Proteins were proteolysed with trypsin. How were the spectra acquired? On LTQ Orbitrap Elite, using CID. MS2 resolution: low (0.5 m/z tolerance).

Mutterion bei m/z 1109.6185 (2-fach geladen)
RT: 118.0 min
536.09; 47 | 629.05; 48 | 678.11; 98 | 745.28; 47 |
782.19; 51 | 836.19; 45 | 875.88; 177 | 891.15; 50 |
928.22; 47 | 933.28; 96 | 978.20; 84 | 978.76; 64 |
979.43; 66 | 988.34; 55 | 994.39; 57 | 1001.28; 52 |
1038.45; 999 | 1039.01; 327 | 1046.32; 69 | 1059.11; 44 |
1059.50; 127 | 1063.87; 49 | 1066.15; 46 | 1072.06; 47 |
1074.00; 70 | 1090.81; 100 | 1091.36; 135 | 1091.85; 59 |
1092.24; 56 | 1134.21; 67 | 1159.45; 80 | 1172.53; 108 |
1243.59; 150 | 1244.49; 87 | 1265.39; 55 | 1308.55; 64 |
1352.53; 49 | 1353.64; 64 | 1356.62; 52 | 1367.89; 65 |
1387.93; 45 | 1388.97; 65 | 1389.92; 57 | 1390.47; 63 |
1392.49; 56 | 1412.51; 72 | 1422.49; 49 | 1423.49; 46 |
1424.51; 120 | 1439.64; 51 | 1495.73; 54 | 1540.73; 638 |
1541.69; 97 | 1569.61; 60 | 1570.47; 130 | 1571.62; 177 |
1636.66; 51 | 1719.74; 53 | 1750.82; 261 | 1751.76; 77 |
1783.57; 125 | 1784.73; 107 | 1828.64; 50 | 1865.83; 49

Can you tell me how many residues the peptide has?
Its length is 22 residues.

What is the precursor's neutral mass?
Take the m/z, subtract 1.00728, multiply what remains by 2, and you get 2217.222 Da.

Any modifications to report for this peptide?
Nope.

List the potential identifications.
AAPLDPLPSLAIANEMAAIALR
Confidence: high
Alternatives: none in contention

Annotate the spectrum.
y7+ (745.28); y9+ (988.34); y10+ (1059.50); y11+ (1172.53); y12+ (1243.59); y13+ (1356.62); y15+ (1540.73); y17+ (1750.82); y17++ (875.88); y18+ (1865.83); y18++ (933.28); y20++ (1038.45); y21++ (1074.00); b7+ (678.11); b11+ (1046.32); b12+ (1159.45); y12+ isotope (1244.49); y15+ isotope (1541.69); y17+ isotope (1751.76)

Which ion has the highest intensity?
It is y20++ at m/z 1038.45: the last 20 residues (PLDPLPSLAIANEMAAIALR), charge 2+.

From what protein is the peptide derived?
Peptidase (A4U53_34435, A0A179BB10, Rhizobium leguminosarum), residues 78 to 99 (other genes whose proteins hold it: 16).